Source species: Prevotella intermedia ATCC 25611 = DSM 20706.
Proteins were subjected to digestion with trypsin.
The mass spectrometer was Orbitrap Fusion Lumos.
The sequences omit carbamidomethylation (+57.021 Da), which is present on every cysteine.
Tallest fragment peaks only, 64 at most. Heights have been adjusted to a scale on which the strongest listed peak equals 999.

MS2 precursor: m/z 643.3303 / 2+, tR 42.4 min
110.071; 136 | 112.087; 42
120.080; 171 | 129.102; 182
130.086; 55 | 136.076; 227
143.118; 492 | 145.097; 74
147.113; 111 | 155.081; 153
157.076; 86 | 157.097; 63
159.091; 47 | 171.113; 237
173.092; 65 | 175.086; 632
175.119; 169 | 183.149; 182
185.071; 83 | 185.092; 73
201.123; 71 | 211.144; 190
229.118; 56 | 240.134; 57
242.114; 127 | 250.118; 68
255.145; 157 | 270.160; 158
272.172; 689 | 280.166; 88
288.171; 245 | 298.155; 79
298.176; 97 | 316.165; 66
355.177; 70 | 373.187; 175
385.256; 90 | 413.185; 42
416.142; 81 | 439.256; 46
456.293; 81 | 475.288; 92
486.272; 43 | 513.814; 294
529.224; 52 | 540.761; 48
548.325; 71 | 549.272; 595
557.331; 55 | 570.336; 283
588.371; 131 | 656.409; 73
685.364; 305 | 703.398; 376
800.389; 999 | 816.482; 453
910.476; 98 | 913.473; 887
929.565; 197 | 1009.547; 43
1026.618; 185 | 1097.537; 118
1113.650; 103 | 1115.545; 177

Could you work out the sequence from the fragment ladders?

The precursor at m/z 643.3303, charge 2+, has a neutral mass of 1284.646 Da.

The y series is read from the C-terminus and starts from water plus a proton (19.018):
y1 175.119: +156.101 = R
y2 272.172: +97.053 = P
y3 385.256: +113.084 = L/I
y4 456.293: +71.037 = A
y5 570.336: +114.043 = N
y6 685.364: +115.028 = D
y7 800.389: +115.025 = D
y8 913.473: +113.084 = L/I
y? 1115.545: +202.072 = a gap that may be A + M, or D + S (this step gives no order)
How far from the last y ion to MH+? 170.11 = a gap that may be A + V, or G + L/I (this step gives no order)

b fragments, read from the N-terminus, starting with one proton (1.007):
b2 171.113: +170.106 = a gap that may be A + V, or G + L/I (this step gives no order)
b? 373.187: +202.074 = a gap that may be A + M, or D + S (this step gives no order)
b? 486.272: +113.085 = L/I

The steps fix [170.106 Da][202.074 Da]LDDNALPR, where a mass stands for residues that they leave open. L is written for L/I.

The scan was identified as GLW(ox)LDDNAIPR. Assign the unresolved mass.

GL accounts for the 170.106 gap (calc. 170.106).
W(ox) accounts for the 202.074 gap (calc. 202.074).
Whole peptide: calculated 1284.646 Da, measured 1284.646.

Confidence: 90%
Fragment matches: y1 = 175.12, y2 = 272.17, y3 = 385.26, y4 = 456.29, y5 = 570.34, y6 = 685.36, y7 = 800.39, y8 = 913.47, y9 = 1115.55, b2 = 171.11, b3 = 373.19, b4 = 486.27, y2-NH3 = 255.15, y9-H2O = 1097.54, y9-H2O++ = 549.27, b3-H2O = 355.18, a2 = 143.12, int. IP-CO = 183.15, int. LD-CO = 201.12, int. IP = 211.14, int. LD = 229.12, int. LW(ox)-CO = 288.17, int. LW(ox) = 316.17, int. DDNA = 416.14, Imm-R-NH3 = 112.09, Imm-W = 159.09